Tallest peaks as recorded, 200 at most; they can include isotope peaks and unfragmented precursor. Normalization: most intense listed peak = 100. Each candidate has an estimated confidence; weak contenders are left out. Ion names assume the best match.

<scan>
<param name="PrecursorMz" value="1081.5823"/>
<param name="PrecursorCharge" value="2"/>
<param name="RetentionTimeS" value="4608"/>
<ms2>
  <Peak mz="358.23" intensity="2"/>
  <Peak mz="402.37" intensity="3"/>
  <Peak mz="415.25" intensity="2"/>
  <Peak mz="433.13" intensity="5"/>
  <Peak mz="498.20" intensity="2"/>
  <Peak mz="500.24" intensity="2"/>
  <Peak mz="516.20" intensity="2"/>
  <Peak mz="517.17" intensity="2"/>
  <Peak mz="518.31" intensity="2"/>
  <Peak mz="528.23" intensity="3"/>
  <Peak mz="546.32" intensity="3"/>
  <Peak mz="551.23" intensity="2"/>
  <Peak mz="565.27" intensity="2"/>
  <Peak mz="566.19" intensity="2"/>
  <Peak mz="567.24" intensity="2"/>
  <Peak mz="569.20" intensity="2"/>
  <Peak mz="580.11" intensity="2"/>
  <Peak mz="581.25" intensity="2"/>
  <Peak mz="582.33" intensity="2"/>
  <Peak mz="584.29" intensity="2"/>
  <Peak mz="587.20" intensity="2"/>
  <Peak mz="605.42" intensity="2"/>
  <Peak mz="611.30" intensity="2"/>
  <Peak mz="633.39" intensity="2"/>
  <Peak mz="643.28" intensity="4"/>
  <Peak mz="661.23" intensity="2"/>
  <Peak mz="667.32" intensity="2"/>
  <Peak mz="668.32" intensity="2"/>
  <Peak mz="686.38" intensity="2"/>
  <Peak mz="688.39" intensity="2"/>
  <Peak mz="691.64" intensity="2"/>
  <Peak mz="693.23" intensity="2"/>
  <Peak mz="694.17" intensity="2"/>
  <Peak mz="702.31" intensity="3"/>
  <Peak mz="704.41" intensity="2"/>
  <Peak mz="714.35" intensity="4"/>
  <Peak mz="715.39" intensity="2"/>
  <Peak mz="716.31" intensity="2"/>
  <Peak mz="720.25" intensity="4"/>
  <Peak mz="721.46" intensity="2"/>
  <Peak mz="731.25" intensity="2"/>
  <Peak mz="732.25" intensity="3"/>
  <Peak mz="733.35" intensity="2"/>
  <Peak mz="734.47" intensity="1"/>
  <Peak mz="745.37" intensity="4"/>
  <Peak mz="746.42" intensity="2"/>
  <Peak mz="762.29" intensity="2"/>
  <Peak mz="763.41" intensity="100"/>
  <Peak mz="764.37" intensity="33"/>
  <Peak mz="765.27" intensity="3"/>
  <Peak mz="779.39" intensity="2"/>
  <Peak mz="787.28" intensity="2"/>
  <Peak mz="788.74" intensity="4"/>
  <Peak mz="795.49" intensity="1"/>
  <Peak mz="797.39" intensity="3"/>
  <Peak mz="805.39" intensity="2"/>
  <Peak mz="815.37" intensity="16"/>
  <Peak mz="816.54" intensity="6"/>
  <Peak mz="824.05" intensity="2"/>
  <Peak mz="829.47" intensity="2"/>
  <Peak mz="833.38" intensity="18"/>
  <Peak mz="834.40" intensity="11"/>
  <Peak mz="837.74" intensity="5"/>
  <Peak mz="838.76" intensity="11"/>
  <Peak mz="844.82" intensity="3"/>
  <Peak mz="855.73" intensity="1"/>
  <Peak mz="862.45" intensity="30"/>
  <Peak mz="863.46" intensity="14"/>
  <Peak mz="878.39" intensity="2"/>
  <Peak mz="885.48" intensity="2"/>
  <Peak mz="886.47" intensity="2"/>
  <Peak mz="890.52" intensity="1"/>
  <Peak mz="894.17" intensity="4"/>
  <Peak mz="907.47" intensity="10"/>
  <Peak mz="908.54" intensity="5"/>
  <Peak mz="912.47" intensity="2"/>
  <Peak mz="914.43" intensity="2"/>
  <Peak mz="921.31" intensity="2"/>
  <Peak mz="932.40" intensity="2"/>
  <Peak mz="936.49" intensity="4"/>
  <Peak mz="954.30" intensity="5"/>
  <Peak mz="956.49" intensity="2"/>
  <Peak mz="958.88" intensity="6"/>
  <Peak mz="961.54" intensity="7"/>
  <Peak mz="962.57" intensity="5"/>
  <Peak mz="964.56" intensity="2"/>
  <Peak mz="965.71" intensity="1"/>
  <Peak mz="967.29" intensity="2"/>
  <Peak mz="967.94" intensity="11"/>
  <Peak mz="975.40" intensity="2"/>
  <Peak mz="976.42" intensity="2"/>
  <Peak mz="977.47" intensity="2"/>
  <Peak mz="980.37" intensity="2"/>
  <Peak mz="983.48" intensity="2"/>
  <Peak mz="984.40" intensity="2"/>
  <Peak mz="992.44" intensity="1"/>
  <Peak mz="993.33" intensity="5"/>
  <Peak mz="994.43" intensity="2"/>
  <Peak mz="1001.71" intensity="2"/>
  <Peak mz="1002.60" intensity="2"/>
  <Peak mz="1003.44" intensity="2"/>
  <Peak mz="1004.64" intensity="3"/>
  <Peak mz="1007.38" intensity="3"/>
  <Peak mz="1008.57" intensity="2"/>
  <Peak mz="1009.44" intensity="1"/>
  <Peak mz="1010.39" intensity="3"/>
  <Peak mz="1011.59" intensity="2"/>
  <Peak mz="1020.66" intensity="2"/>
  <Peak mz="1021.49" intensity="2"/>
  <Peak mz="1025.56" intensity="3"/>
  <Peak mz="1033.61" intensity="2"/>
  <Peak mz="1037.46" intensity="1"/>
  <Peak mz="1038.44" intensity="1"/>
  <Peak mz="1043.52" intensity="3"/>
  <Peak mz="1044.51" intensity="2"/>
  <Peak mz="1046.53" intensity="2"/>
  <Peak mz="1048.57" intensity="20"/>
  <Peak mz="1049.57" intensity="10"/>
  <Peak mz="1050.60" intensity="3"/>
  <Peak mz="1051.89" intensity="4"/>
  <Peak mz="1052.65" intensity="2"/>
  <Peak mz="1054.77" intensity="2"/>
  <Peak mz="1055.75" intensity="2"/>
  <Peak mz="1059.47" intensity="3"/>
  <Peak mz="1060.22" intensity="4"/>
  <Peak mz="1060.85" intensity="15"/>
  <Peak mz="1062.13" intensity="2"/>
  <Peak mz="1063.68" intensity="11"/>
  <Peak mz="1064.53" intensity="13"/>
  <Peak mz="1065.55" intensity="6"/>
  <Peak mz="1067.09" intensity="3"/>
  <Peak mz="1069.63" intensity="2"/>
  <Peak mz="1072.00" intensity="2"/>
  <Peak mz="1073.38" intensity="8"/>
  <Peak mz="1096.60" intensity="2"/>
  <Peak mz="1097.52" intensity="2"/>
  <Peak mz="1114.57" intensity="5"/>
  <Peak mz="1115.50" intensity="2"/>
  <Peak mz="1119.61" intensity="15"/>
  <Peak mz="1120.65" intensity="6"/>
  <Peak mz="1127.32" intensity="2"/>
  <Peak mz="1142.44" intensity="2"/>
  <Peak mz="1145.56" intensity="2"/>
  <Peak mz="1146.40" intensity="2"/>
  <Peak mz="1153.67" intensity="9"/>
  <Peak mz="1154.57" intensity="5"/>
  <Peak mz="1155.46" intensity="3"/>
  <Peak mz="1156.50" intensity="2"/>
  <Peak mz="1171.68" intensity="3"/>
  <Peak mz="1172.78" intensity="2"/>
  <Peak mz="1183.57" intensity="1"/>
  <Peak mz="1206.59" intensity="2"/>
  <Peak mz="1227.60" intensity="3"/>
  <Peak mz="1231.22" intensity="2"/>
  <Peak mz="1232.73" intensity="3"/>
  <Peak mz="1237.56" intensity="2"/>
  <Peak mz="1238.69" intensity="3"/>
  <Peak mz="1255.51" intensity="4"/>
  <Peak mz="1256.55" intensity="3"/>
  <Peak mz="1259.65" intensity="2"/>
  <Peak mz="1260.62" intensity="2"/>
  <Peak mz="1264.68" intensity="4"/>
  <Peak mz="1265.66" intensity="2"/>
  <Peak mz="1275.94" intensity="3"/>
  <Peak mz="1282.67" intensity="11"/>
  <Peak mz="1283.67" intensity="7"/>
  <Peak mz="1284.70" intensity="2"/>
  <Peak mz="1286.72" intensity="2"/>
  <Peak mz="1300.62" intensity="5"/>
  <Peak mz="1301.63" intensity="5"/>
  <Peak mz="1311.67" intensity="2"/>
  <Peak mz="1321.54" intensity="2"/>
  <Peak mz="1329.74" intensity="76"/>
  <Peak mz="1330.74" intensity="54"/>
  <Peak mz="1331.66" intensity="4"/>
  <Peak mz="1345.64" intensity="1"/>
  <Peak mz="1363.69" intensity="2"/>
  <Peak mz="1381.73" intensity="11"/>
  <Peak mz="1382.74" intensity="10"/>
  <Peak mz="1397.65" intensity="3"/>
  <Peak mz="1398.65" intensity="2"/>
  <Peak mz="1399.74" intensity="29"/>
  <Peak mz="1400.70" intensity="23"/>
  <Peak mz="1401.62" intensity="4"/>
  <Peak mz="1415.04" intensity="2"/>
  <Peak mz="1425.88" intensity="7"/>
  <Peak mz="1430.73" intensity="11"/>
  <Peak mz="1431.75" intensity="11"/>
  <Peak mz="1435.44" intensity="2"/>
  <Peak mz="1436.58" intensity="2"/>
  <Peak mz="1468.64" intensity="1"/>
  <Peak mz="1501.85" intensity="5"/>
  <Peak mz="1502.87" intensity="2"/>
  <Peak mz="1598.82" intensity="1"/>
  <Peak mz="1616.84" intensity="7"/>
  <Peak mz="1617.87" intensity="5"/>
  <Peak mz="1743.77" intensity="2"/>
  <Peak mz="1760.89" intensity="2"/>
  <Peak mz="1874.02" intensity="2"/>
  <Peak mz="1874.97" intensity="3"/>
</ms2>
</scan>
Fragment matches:
402.37: y4
415.25: b4-H2O
433.13: b4
528.23: b5-H2O
546.32: b5
565.27: y5
633.39: a6
643.28: b6-H2O
704.41: a7
714.35: b7-H2O
715.39: b7-H2O isotope
732.25: b7
733.35: b7 isotope
745.37: y7-H2O
763.41: y7
764.37: y7 isotope
815.37: b8-H2O
816.54: b8-H2O isotope
833.38: b8
834.40: b8 isotope
862.45: y8
863.46: y8 isotope
961.54: y9
962.57: y9 isotope
967.94: y19^2+
1025.56: b10-H2O
1043.52: b10
1044.51: b10 isotope
1048.57: y10
1049.57: y10 isotope
1096.60: b11-H2O
1114.57: b11
1115.50: b11 isotope
1119.61: y11
1120.65: y11 isotope
1232.73: y12
1282.67: b13-H2O
1283.67: b13-H2O isotope
1300.62: b13
1301.63: b13 isotope
1329.74: y13
1330.74: y13 isotope
1381.73: b14-H2O
1382.74: b14-H2O isotope
1399.74: b14
1400.70: b14 isotope
1430.73: y14
1431.75: y14 isotope
1501.85: y15
1502.87: y15 isotope
1616.84: y16
1617.87: y16 isotope
1760.89: b17
1874.02: b18
1874.97: b18 isotope
Proposed sequence: EVFGIDATPIASVVPTYLGGR [0.99]
Modified residues: none | Calculated monoisotopic mass: 2161.1419 Da | Explained intensity: 61% | Cleavages seen: 15 of 20 | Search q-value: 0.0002 | Protein: NAD-dependent dehydratase (BAE27_09125, A0A1E7Z4M6) | Residues: 312-332 | Observed mass: 2161.150 Da | Order not shown by the fragments: E1-V2, F3-G4, P15-T16, G19-R21

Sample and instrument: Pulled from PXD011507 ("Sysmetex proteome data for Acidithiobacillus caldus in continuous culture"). The biological source of the sample is Acidithiobacillus caldus. Sample details: strain: DSM 8584; genome: GCF_000175575.2; setting: axenic continuous culture, 38 °C; medium: Mackintosh basal salt medium with 5 mM potassium tetrathionate, pH 2.0. Digestion: trypsin. How were the spectra acquired? On LTQ Orbitrap Elite, using CID. Fragment masses are of low resolution, good to about 0.5 m/z.